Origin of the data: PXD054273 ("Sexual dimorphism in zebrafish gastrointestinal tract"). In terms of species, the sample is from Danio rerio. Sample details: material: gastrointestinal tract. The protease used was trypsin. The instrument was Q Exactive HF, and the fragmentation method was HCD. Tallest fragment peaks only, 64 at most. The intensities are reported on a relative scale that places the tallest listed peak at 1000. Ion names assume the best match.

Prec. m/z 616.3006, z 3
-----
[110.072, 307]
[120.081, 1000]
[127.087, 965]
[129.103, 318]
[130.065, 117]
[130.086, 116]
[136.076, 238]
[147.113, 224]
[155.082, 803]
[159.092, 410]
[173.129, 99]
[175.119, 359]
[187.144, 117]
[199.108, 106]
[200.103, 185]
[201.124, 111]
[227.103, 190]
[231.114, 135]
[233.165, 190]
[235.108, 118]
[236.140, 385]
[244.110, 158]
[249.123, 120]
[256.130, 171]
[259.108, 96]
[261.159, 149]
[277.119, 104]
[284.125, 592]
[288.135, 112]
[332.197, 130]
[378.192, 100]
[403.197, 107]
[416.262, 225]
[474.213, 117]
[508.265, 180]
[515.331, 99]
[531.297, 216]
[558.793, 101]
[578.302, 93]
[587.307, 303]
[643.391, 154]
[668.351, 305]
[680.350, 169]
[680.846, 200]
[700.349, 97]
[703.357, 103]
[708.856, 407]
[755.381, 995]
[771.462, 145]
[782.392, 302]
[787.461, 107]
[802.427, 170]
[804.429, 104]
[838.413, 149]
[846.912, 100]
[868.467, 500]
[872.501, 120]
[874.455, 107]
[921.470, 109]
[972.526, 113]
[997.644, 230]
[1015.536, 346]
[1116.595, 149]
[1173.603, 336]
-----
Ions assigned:
110.072	imm(H)
120.081	imm(F)
127.087	a2
155.082	b2
159.092	imm(W)
173.129	int. IS-CO
175.119	y1
199.108	int. PE-CO
201.124	int. IS
227.103	int. PE
231.114	int. TF-H2O
233.165	int. FI-CO
244.110	int. GW
249.123	int. TF
256.130	a3
259.108	int. EF-H2O
261.159	int. FI
277.119	int. EF
284.125	b3
378.192	y6^2+
416.262	y3
508.265	y8^2+
558.793	y9^2+
578.302	y10-H2O^2+
587.307	y10^2+
668.351	y5
680.350	y11^2+
680.846	y11^2+ M+1
700.349	y12-NH3^2+
708.856	y12^2+
755.381	y6
782.392	y13^2+
846.912	y14^2+
868.467	y7
1015.536	y8
1173.603	y10
Sequence: GPEFGWGTFISHDQLR
Conf.: high
Modifications: none
Bond coverage: 12 of 15
Precursor neutral mass: 1845.880 Da
Order not shown by the fragments: G1-P2, H12-D13, Q14-L15